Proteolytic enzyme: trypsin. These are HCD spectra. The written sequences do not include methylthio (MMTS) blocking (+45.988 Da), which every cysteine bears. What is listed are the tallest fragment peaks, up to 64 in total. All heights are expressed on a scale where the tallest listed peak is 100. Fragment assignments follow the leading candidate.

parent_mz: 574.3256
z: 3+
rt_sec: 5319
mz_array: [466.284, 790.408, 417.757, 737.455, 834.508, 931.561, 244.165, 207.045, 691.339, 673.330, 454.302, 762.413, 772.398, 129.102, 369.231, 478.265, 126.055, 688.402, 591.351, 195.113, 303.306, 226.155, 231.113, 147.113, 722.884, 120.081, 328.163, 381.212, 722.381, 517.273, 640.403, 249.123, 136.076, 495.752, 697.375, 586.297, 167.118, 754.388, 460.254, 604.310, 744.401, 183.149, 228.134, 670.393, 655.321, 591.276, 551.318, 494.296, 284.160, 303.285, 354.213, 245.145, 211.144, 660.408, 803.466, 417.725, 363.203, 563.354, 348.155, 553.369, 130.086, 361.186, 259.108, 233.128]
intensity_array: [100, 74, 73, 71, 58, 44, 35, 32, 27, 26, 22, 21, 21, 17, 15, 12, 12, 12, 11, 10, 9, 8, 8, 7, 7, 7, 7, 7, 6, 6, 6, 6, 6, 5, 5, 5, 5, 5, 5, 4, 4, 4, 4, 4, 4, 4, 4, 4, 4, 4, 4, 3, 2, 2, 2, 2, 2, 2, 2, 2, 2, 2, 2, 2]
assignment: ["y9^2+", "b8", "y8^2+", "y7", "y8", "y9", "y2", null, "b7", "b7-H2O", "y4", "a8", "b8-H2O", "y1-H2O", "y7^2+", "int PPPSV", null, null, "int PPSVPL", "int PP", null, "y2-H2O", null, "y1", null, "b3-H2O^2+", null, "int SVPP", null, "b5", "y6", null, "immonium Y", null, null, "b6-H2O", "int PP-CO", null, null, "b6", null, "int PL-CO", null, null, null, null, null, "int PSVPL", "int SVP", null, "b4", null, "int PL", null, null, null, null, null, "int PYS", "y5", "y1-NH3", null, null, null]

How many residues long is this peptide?
Length: 17 residues.

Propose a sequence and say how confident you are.
1. KAGPYSSVPPPSVPLPK (99%)

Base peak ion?
That's y9^2+ at m/z 466.284, in other words the last 9 residues (PPPSVPLPK), charge 2+.

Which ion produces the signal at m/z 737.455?
m/z 737.455: y7, the last 7 residues (PSVPLPK), charge 1+.